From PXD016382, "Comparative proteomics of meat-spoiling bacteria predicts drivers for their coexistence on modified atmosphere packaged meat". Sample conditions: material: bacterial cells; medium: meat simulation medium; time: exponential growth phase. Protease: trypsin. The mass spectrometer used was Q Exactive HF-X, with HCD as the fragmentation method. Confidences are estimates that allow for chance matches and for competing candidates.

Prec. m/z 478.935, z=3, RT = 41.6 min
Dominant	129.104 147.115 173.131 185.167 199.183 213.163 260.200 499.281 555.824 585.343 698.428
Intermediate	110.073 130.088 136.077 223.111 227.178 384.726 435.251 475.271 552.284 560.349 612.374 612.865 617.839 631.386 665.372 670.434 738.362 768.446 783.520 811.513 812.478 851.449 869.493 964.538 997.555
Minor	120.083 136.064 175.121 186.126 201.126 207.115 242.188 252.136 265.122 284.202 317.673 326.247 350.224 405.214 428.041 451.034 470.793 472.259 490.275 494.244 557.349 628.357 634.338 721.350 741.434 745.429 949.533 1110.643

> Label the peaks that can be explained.
| m/z | ion |
|---|---|
| 175.121 | y1 |
| 741.434 | y6 |
| 812.478 | y7 |
| 949.533 | y8 |
| 475.271 | y8++ |
| 617.839 | y11++ |
| 201.126 | b2 |
| 665.372 | y12-H2O++ |
| 173.131 | a2 |
| 110.073 | imm(H) |

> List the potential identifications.
SLGVEHAEPNILR
Probability: 99%
Other possibilities: none
Probably co-isolated: VIIIGATHAGTAAIK [z=3] - y1 147.115, b2 213.163, y2 260.200, b3 326.247, y6 560.349, y7 631.386, y8 768.446, y9 869.493, y11 997.555, y12 1110.643